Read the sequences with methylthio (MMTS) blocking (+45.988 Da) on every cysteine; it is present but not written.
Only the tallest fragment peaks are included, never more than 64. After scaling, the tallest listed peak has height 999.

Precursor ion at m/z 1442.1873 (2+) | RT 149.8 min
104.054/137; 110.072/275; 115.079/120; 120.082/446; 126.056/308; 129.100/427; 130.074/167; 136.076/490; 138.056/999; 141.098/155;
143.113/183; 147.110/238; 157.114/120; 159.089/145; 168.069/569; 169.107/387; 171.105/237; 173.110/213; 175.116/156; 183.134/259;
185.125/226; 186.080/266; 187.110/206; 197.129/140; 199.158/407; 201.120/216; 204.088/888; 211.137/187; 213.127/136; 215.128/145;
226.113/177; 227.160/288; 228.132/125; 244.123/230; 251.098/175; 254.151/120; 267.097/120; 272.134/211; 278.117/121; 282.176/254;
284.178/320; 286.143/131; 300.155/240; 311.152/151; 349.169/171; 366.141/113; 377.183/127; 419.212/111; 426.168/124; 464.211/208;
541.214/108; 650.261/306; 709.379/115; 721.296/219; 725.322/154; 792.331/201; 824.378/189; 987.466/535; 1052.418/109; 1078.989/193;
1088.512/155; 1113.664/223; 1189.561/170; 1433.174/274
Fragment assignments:
- 104.05: immonium M
- 110.07: immonium H
- 120.08: immonium F
- 129.10: y1-H2O
- 147.11: y1
- 349.17: y3
- 650.26: y6
- 709.38: b7-H2O
- 721.30: y7
- 792.33: y8
- 1052.42: y10
- 1078.99: y19++
- 1433.17: prec-H2O++
Candidates, best first: {"LLGIDNTPLFHTLQHMMEAAGEDSDK": 0.90}
Modified residues: none
Elemental formula: C124H195N33O42S2
Monoisotopic mass: 2882.3579 Da
Bonds covered: 7 of 25
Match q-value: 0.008
Residues whose order the peaks leave open: L1-T7, P8-M16, M17-E18, G21-D23, S24-D25

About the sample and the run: This one is from Solanum tuberosum. Experimental condition: material: tuber tissue. The peptides come from proteins digested with trypsin. Instrument for these spectra: Q Exactive.